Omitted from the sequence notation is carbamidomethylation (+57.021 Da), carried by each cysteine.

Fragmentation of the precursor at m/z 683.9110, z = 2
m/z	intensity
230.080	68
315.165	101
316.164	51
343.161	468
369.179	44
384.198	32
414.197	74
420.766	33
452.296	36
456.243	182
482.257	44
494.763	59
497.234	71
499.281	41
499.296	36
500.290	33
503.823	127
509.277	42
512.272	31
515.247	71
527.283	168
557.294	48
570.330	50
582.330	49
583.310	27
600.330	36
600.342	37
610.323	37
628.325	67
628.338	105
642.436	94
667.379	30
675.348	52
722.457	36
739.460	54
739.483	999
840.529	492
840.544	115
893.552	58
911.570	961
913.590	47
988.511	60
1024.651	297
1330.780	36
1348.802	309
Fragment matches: 642.436 [y6], 739.483 [y7], 840.529 [y8], 420.766 [y8^2], 911.570 [y9], 1024.651 [y10], 230.080 [b3], 343.161 [b4], 456.243 [b5], 527.283 [b6], 628.325 [b7], 722.457 [y7-NH3], 893.552 [y9-H2O], 503.823 [y10-H2O^2], 509.277 [b6-H2O], 610.323 [b7-H2O], 315.165 [a4]
Proposed peptide: DGGLIATPGALLLR
Confidence: fairly confident
Also possible: none
Mods: none
Molecular formula: C61H107N17O18
Mass error: +6.9 ppm
Share of listed intensity explained: 72%
Observed mass: 1365.807 Da

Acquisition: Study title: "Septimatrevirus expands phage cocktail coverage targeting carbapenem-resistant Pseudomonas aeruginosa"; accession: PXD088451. Peptides were generated by digestion with trypsin. Instrument for these spectra: timsTOF HT.